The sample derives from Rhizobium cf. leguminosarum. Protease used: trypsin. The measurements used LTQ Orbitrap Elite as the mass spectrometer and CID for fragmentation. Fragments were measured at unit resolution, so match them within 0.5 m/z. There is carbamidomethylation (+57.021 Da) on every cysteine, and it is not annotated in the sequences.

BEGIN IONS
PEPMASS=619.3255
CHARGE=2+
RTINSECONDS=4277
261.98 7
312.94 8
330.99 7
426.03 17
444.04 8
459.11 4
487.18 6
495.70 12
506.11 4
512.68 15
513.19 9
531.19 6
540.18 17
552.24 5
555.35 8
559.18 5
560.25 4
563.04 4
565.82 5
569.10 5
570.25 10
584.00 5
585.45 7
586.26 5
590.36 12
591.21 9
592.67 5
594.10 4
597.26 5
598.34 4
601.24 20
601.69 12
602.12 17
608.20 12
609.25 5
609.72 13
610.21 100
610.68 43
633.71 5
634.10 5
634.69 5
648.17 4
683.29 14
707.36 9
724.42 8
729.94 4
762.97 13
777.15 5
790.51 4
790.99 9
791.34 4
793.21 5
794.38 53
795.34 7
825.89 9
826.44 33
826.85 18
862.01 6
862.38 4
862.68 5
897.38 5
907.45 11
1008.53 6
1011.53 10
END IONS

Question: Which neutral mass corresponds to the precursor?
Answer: Taking the proton mass 1.00728 off the m/z and then multiplying by 2 gives 1236.636 Da.

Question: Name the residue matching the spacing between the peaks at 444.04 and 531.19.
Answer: The gap comes to 87.15. The residue that fits is serine (S), residue mass 87.03.

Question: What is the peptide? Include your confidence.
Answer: DNTISVFNSLK
Certainty: almost certain
Runners-up: n/a

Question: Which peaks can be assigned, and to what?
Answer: p-H2O++ (610.21) | y7 (794.38) | b4-H2O (426.03) | y5 (608.20) | y5-H2O (590.36) | y8 (907.45) | b5-H2O (513.19) | y6 (707.36) | b4 (444.04) | b3-H2O (312.94) | b3 (330.99) | y7 isotope (795.34) | y9 (1008.53) | b5 (531.19) | y5 isotope (609.25)

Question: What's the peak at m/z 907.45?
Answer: Peak m/z 907.45 -> y8: the last 8 residues (ISVFNSLK), charge 1+.